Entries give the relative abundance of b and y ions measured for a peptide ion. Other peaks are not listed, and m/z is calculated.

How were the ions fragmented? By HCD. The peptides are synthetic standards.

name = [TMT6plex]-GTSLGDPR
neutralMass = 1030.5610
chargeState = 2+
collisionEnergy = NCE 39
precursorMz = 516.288
m/z | Abundance | Annotation
175.119 | 18 | y1
272.172 | 100 | y2
287.192 | 2 | b1
388.239 | 3 | b2
475.271 | 4 | b3
588.355 | 3 | b4
645.377 | 3 | b5
760.404 | 44 | b6
END

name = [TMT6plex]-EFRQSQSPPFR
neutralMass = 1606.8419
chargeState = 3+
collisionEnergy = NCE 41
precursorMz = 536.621
m/z | Abundance | Annotation
175.119 | 77 | y1
210.124 | 1 | y3++
258.650 | 11 | y4++
322.187 | 5 | y2
331.695 | 20 | b3++
359.213 | 40 | b1
366.195 | 4 | y6++
395.724 | 6 | b4++
409.711 | 1 | y7++
419.240 | 28 | y3
439.240 | 12 | b5++
503.269 | 42 | b6++
506.281 | 21 | b2
516.293 | 66 | y4
546.785 | 100 | b7++
551.791 | 2 | y9++
595.312 | 14 | b8++
603.325 | 43 | y5
625.325 | 34 | y10++
643.838 | 10 | b9++
662.382 | 12 | b3
717.372 | 13 | b10++
731.383 | 15 | y6
818.416 | 24 | y7
877.473 | 3 | b5
946.474 | 18 | y8
1005.531 | 2 | b6
1092.564 | 4 | b7
1249.644 | 3 | y10
END

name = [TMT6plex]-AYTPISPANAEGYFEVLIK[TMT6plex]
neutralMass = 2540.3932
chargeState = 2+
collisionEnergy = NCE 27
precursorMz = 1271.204
m/z | Abundance | Annotation
301.207 | 15 | b1
376.276 | 54 | y1
464.271 | 24 | b2
489.360 | 22 | y2
565.318 | 100 | b3
602.444 | 24 | y3
701.512 | 11 | y4
775.455 | 43 | b5
830.555 | 3 | y5
862.487 | 53 | b6
883.980 | 4 | y14++
977.623 | 8 | y6
989.048 | 19 | y16++
1030.577 | 6 | b8
1039.572 | 7 | y17++
1121.104 | 4 | y18++
1140.687 | 3 | y7
1144.620 | 5 | b9
1197.708 | 13 | y8
1215.657 | 6 | b10
1326.751 | 4 | y9
1344.700 | 11 | b11
1397.788 | 6 | y10
1511.831 | 5 | y11
1679.921 | 14 | y13
1766.953 | 6 | y14
1977.089 | 7 | y16
END

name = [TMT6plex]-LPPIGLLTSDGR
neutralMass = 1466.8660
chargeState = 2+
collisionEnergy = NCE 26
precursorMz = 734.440
m/z | Abundance | Annotation
175.119 | 1 | y1
232.140 | 36 | y2
343.254 | 100 | b1
440.307 | 3 | b2
514.790 | 2 | y10++
535.247 | 1 | y5
563.317 | 68 | y11++
648.331 | 1 | y6
650.444 | 3 | b4
707.465 | 1 | b5
818.437 | 3 | y8
820.549 | 2 | b6
933.633 | 2 | b7
1028.573 | 4 | y10
1125.626 | 85 | y11
1236.740 | 18 | b10
END

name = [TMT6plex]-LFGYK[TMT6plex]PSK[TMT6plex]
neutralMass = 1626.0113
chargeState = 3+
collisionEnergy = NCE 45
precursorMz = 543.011
m/z | Abundance | Annotation
343.254 | 43 | b1
376.276 | 26 | y1
459.313 | 6 | y4++
463.308 | 14 | y2
490.323 | 17 | b2
534.336 | 7 | b5++
540.845 | 3 | y5++
547.344 | 27 | b3
560.361 | 100 | y3
569.355 | 6 | y6++
642.889 | 11 | y7++
710.407 | 18 | b4
917.618 | 3 | y4
1067.665 | 1 | b5
1137.703 | 2 | y6
1284.772 | 2 | y7
END

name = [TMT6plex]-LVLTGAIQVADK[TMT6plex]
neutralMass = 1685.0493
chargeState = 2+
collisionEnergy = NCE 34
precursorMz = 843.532
m/z | Abundance | Annotation
343.254 | 67 | b1
376.276 | 100 | y1
442.323 | 67 | b2
491.303 | 17 | y2
555.407 | 38 | b3
562.340 | 25 | y3
656.454 | 21 | b4
661.408 | 14 | y4
713.476 | 10 | b5
784.513 | 23 | b6
789.467 | 15 | y5
897.597 | 14 | b7
902.551 | 10 | y6
973.588 | 4 | y7
1025.656 | 9 | b8
1030.609 | 14 | y8
1124.724 | 7 | b9
1131.657 | 16 | y9
1195.761 | 3 | b10
1244.741 | 14 | y10
1310.788 | 11 | b11
1343.810 | 9 | y11
END

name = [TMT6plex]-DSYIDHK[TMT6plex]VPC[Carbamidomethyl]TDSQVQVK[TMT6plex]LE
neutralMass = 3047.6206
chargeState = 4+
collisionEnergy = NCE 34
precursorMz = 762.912
m/z | Abundance | Annotation
148.060 | 7 | y1
261.145 | 6 | y2
345.197 | 18 | b1
432.229 | 5 | b2
439.912 | 28 | b7+++
472.934 | 26 | b8+++
480.735 | 12 | b6++
505.285 | 2 | b9+++
558.629 | 9 | b10+++
592.311 | 3 | b11+++
595.292 | 13 | b3
618.402 | 53 | y3
630.654 | 26 | b12+++
659.364 | 84 | b7++
659.664 | 18 | b13+++
702.351 | 25 | b14+++
708.377 | 16 | b4
708.898 | 100 | b8++
717.471 | 37 | y4
735.373 | 8 | b15+++
757.424 | 6 | b9++
778.060 | 3 | b16+++
823.404 | 46 | b5
837.440 | 2 | b10++
845.529 | 36 | y5
944.598 | 13 | y6
960.462 | 5 | b6
988.993 | 6 | b13++
1053.022 | 11 | b14++
1102.557 | 3 | b15++
1159.688 | 2 | y8
1317.720 | 2 | b7
1416.789 | 2 | b8
END

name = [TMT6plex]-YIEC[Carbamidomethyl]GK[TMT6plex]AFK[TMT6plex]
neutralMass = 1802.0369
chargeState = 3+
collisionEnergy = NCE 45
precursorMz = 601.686
m/z | Abundance | Annotation
376.276 | 48 | y1
393.234 | 100 | b1
476.323 | 2 | y4++
504.834 | 3 | y5++
506.318 | 35 | b2
523.344 | 35 | y2
584.849 | 8 | y6++
594.381 | 37 | y3
605.339 | 6 | b6++
635.360 | 32 | b3
640.857 | 3 | b7++
649.371 | 6 | y7++
705.913 | 6 | y8++
795.391 | 11 | b4
951.639 | 1 | y4
1168.691 | 3 | y6
1297.734 | 2 | y7
END

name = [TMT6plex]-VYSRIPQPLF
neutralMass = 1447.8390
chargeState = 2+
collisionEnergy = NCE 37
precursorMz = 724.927
m/z | Abundance | Annotation
166.086 | 15 | y1
279.170 | 26 | y2
329.239 | 58 | b1
376.223 | 92 | y3
424.763 | 10 | b5++
473.290 | 16 | b6++
492.302 | 27 | b2
537.319 | 98 | b7++
579.334 | 16 | b3
585.845 | 65 | b8++
601.334 | 26 | y5
642.387 | 61 | b9++
714.419 | 6 | y6
735.435 | 42 | b4
848.519 | 15 | b5
870.520 | 6 | y7
945.572 | 15 | b6
957.552 | 21 | y8
1073.630 | 58 | b7
1120.615 | 100 | y9
END